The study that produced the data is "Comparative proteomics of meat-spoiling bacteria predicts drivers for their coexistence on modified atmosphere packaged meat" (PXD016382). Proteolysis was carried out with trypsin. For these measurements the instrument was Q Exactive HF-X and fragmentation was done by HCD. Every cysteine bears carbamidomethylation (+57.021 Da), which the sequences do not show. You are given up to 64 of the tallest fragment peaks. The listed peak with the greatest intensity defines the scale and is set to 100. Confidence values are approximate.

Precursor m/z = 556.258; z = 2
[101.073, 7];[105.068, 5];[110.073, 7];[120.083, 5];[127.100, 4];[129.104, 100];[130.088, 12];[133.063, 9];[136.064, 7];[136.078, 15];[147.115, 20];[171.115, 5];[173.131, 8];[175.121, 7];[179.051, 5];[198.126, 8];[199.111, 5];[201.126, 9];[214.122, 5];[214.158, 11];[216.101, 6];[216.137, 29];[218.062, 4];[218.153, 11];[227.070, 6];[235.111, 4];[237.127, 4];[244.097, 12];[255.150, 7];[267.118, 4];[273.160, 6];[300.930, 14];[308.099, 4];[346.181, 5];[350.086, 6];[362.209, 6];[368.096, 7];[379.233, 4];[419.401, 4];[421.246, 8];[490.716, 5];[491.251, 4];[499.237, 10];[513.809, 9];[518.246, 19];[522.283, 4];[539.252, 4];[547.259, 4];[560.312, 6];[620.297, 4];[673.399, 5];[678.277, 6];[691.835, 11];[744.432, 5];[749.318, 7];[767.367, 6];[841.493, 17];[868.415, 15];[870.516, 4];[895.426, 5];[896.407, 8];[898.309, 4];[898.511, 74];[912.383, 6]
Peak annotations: 147.115 y(1); 491.251 y(4); 620.297 y(5); 767.367 y(6); 868.415 y(7); 244.097 b(2); 129.104 y(1)-H2O; 130.088 y(1)-NH3; 237.127 y(4)-H2O^2; 227.070 b(2)-NH3; 216.101 a(2); 101.073 imm. Q; 120.083 imm. F
Proposed peptide: DQTFENETK - 90%
Chemical formula: C46H70N12O20 | Matched intensity: 31% | Bond coverage: 5 of 8 | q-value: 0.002 | From protein: Thioredoxin (trxA, A0A2R8A1R7) | Location: 7-15 | Observed mass: 1110.501 Da